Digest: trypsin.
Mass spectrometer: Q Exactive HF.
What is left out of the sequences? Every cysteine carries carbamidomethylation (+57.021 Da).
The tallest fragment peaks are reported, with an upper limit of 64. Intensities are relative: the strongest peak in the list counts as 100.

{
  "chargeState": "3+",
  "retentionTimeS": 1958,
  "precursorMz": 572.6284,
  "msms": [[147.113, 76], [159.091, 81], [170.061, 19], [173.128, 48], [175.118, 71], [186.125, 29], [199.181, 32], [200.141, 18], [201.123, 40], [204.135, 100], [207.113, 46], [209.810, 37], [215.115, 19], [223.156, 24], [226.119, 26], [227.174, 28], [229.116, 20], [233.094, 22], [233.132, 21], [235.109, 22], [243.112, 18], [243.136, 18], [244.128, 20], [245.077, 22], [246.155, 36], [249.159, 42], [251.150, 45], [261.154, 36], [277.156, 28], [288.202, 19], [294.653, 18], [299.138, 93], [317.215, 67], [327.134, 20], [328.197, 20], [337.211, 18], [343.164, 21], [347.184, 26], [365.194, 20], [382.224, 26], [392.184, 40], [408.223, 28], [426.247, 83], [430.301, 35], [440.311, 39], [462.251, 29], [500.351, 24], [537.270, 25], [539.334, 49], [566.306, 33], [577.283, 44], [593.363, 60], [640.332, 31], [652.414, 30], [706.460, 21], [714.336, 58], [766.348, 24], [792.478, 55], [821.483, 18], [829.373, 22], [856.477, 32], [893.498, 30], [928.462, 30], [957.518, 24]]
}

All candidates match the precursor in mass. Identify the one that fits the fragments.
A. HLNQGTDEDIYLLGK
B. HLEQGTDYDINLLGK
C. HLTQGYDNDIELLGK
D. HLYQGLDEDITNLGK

A, that is, HLNQGTDEDIYLLGK. Tally of matched b and y ions: 10 for A, 5 for B, 6 for C and 4 for D.

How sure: 0.99
Ion assignments:
- y1, 147.113
- y2, 204.135
- y3, 317.215
- y4, 430.301
- y5, 593.363
- y6, 706.460
- y7, 821.483
- b2, 251.150
- b3, 365.194
- b7, 766.348
- y2-H2O, 186.125
- b3-H2O, 347.184
- a2, 223.156
- int(DIY), 392.184